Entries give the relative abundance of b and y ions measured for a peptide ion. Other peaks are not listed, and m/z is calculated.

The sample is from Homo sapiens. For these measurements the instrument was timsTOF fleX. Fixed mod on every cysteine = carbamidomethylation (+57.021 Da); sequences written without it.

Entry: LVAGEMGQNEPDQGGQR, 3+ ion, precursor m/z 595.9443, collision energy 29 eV
757.359	218	y7
787.337	400	y15(2+)
886.401	999	y8
900.424	908	b9
1000.444	363	y9
1029.467	454	b10
1128.503	745	y10

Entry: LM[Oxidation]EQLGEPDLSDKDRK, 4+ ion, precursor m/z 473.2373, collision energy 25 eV
815.408	551	y14(2+)
817.376	172	b7
861.479	810	y7
976.506	413	y8
1073.559	999	y9

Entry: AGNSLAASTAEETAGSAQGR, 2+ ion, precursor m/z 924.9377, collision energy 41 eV
646.327	460	y7
773.379	329	b9
844.416	447	b10
876.417	171	y9
973.458	145	b11
1005.460	657	y10
1076.497	131	y11
1102.501	460	b12
1264.576	158	y13
1335.614	999	y14

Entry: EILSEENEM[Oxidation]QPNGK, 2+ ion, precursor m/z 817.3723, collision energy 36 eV
819.367	819	y7
933.409	198	y8
944.421	999	b8
1062.452	594	y9
1091.456	342	b9
1191.495	207	y10
1278.527	540	y11

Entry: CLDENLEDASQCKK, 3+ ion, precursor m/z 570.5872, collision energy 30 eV
518.192	511	b4
563.297	203	y4
661.306	390	y11(2+)
782.324	233	b13(2+)
836.393	593	y7
965.436	999	y8
989.388	165	b8
1078.520	270	y9

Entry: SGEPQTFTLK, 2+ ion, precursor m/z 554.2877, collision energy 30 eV
499.215	437	b5
747.331	999	b7
834.472	291	y7
848.378	458	b8
963.515	937	y8
1020.536	458	y9

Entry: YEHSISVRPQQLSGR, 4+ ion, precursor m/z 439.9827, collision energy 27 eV
430.172	722	b3
517.204	983	b4
599.304	553	b10(2+)
663.333	815	b11(2+)
688.374	999	y6
717.320	999	b6
785.426	569	y7

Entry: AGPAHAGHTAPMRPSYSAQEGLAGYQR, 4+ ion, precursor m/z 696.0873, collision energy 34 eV
699.332	135	b8
720.352	593	b15(2+)
845.399	562	b17(2+)
880.918	999	b18(2+)
893.448	583	y8
907.436	135	y16(2+)
944.947	562	b19(2+)
955.963	562	y17(2+)
991.481	323	y18(2+)
1009.469	375	b20(2+)
1021.506	229	y9
1037.979	677	b21(2+)
1042.005	603	y19(2+)
1094.521	510	b22(2+)
1110.534	135	y20(2+)
1139.045	510	y21(2+)

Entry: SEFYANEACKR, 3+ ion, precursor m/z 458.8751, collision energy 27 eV
527.214	643	b4
600.753	999	b10(2+)
644.293	794	y10(2+)
848.404	972	y7
1011.468	356	y8

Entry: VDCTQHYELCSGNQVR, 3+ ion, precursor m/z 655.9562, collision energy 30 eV
330.675	77	y6(2+)
613.285	85	y10(2+)
820.373	581	y7
876.383	999	y14(2+)
904.362	217	b7
933.457	410	y8
933.897	627	y15(2+)
1033.404	209	b8
1062.500	380	y9
1146.488	85	b9

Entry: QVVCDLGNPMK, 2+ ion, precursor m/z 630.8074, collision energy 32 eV
774.381	999	y7
934.412	930	y8
1033.480	637	y9
1114.502	379	b10
1132.549	740	y10

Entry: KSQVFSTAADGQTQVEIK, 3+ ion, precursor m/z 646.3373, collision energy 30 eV
778.409	547	b7
839.408	438	b16(2+)
845.473	520	y7
849.446	150	b8
861.439	903	y16(2+)
902.494	712	y8
920.484	657	b9
1017.521	862	y9
1035.510	999	b10
1088.558	561	y10
1092.532	602	b11

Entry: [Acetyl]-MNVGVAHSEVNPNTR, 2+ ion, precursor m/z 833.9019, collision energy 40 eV
916.448	999	y8
967.430	999	b9
1053.507	229	y9
1066.499	562	b10
1124.544	895	y10

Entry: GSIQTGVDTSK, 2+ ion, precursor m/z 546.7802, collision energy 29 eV
335.193	98	y3
549.288	274	y5
606.309	127	y6
707.357	274	y7
835.416	999	y8
948.500	294	y9